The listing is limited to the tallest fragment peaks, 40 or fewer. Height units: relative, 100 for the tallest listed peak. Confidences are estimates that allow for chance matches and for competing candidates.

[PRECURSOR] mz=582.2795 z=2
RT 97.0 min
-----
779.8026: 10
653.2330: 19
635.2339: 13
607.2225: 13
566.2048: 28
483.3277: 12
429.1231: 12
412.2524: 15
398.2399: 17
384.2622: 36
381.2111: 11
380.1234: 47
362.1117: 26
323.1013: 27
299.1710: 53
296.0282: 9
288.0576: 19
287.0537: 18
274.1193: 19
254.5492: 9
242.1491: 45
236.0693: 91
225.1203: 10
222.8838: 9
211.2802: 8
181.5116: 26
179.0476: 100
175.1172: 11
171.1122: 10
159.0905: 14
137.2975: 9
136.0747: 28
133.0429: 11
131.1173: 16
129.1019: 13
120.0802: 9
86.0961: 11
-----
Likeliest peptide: LQGIVSWGSGC[+57.0215] (confidence 99%)
Modifications: carbamidomethylation on C11; Calculated monoisotopic mass: 1162.5441 Da; Error: +0.3 ppm; Backbone bonds with an ion: 9 of 10; Taxon: Bos taurus; Measured neutral mass: 1162.544 Da; Residues the ladder does not order: L1-Q2
Matched peaks: 179.0476 [y_1] | 236.0693 [y_2] | 299.1710 [b_3] | 380.1234 [y_4] | 242.1491 [b_2] | 384.2622 [a_4] | 566.2048 [y_5] | 323.1013 [y_3] | 362.1117 [y_4-H2O] | 274.1193 [internal SW] | 653.2330 [y_6] | 398.2399 [internal QGIV] | 412.2524 [b_4] | 159.0905 [imm W] | 86.0961 [imm L/I] | 133.0429 [imm C(cam)] | 171.1122 [internal GI] | 225.1203 [b_2-NH3]

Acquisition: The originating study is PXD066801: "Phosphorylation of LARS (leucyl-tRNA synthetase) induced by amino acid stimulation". The sample was taken from Homo sapiens. Sample conditions: strain: HEK293T; material: cells; genotype: overexpression of FLAG-tagged LARS; extract: anti-FLAG affinity purification, in-gel digest of LARS band. Protease for the digest: trypsin. Mass spectrometer: Orbitrap Eclipse.